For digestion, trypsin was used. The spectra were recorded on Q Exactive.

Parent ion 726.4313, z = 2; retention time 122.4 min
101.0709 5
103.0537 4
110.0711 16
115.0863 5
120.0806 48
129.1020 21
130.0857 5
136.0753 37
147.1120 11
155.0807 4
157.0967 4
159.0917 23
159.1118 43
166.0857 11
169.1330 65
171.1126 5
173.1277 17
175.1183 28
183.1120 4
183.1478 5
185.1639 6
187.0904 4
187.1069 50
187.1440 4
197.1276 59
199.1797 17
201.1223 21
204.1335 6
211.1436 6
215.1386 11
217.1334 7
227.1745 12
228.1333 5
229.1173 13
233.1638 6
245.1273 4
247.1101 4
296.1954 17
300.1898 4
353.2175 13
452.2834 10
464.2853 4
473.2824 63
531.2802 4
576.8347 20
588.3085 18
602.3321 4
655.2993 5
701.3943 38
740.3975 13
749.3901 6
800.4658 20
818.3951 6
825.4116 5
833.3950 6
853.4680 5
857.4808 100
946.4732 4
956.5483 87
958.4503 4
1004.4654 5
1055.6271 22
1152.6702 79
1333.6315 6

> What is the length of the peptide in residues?
It contains 14 residues.

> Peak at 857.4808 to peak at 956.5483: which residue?
The spacing comes out at 99.0675. That corresponds to valine (V), residue mass 99.0684.

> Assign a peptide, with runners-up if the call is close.
SVLPVVGVIDGLQR
Conf.: secure, 99%

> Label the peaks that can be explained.
* 175.1183 = y1
* 473.2824 = y4
* 588.3085 = y5
* 701.3943 = y6
* 800.4658 = y7
* 857.4808 = y8
* 956.5483 = y9
* 1055.6271 = y10
* 1152.6702 = y11
* 576.8347 = y11^2+
* 187.1069 = b2
* 300.1898 = b3
* 159.1118 = a2
* 129.1020 = internal VG-CO
* 157.0967 = internal VG
* 169.1330 = internal PV-CO
* 171.1126 = internal GL
* 183.1478 = internal LP-CO
* 197.1276 = internal PV
* 201.1223 = internal ID-CO
* 211.1436 = internal LP
* 229.1173 = internal ID
* 296.1954 = internal PVV
* 353.2175 = internal PVVG
* 452.2834 = internal PVVGV
* 101.0709 = imm(Q)

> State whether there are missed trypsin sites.
Missed cleavages: none.

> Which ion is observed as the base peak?
The ion y8 gives the peak at m/z 857.4808; it corresponds to the last 8 residues (GVIDGLQR), charge 1+.

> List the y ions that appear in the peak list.
y1, y4, y5, y6, y7, y8, y9, y10 and y11.

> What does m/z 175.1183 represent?
m/z 175.1183 is labelled y1, which refers to the last residue (R), charge 1+.